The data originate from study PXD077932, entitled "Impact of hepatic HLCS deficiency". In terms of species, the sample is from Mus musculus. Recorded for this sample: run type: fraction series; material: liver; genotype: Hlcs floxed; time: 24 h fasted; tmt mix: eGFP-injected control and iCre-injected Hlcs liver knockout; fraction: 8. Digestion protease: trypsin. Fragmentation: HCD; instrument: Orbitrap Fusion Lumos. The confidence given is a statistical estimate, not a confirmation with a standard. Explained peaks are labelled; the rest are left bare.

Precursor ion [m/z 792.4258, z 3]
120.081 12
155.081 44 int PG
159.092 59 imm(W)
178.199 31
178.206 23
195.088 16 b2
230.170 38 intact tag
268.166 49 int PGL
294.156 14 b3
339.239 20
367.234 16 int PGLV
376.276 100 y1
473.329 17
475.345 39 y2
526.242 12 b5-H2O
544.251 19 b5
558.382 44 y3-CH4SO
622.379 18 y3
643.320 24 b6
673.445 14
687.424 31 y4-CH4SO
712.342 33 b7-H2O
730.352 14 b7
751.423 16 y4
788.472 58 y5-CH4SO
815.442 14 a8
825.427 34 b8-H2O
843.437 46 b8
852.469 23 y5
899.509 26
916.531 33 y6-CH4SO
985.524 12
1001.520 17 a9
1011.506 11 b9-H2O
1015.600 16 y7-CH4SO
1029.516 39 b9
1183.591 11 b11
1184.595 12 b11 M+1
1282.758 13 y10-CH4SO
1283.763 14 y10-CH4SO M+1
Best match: HGVSYVSLWPGLVQTEM[+15.9949]VK[+229.1629], probability 0.99
Mods: oxidation on M17 and a TMT 6/10/11-plex tag on K19; Molecular formula: C106[13C]4H172N25[15N]O30S; Mass error: -0.1 ppm; Explained intensity: 86%; Cleavages seen: 13 of 18; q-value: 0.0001; Protein match: Dehydrogenase/reductase SDR family member 1 (Dhrs1, Q99L04); Protein positions: 184-202; Measured neutral mass: 2374.256 Da; Residues whose order the peaks leave open: H1-G2, S4-Y5, P10-G11, L12-Q14